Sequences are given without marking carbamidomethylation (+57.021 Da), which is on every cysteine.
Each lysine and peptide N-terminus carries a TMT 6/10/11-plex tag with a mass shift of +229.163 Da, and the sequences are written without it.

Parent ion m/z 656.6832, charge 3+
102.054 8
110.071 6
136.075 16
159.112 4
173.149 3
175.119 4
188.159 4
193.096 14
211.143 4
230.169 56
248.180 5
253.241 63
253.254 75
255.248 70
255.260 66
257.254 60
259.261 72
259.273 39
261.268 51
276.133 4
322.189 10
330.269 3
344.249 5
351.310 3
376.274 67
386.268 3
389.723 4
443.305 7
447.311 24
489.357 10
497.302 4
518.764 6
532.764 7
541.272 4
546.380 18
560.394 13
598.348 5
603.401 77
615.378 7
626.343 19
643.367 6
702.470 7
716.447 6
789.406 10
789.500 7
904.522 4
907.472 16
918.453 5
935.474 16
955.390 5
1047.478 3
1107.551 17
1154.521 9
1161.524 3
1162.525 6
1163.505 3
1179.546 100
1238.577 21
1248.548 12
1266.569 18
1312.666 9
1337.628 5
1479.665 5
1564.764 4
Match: RQEYEEDSVGGIK
Match probability: 99%
Could also be: none close
Molecular formula: C79[13C]8H140N20[15N]2O29
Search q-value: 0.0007
Protein: Inositol 1,4,5-trisphosphate receptor (MGAL_10B034685, A0A8B6FUU9)
Organism: Mytilus galloprovincialis
Precursor neutral mass: 1967.028 Da
Residues the ladder does not order: Q2-E3, Y4-E5
Marked peaks:
102.054 8 immonium E
110.071 6 none
136.075 16 immonium Y
159.112 4 none
173.149 3 none
175.119 4 none
188.159 4 none
193.096 14 none
211.143 4 none
230.169 56 cleaved tag
248.180 5 none
253.241 63 none
253.254 75 none
255.248 70 none
255.260 66 none
257.254 60 none
259.261 72 none
259.273 39 none
261.268 51 none
276.133 4 none
322.189 10 b3²⁺
330.269 3 none
344.249 5 none
351.310 3 none
376.274 67 y1
386.268 3 b1
389.723 4 none
443.305 7 none
447.311 24 none
489.357 10 y2
497.302 4 b2-NH3
518.764 6 none
532.764 7 b6²⁺
541.272 4 none
546.380 18 y3
560.394 13 none
598.348 5 none
603.401 77 y4
615.378 7 a3
626.343 19 b3-NH3
643.367 6 b3
702.470 7 y5
716.447 6 none
789.406 10 b4-NH3
789.500 7 y6
904.522 4 y7
907.472 16 none
918.453 5 b5-NH3
935.474 16 b5
955.390 5 none
1047.478 3 b6-NH3
1107.551 17 none
1154.521 9 none
1161.524 3 b7-H2O
1162.525 6 b7-NH3
1163.505 3 none
1179.546 100 b7
1238.577 21 a8
1248.548 12 b8-H2O
1266.569 18 b8
1312.666 9 none
1337.628 5 none
1479.665 5 b11
1564.764 4 y12-H2O

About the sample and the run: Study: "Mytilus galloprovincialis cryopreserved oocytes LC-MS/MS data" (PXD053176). This sample is of Mytilus galloprovincialis origin. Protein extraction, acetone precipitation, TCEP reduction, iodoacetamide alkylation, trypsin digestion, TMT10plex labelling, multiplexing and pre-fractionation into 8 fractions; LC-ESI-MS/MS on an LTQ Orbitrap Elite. Sample conditions: material: oocytes; multiplexed conditions: seawater control, DMSO 1.5 M, ethylene glycol 1.5 M, each cryoprotectant with flash freezing or monitored slow freezing; fraction: 1. The enzyme used for digestion was trypsin. The data come from LTQ Orbitrap Elite.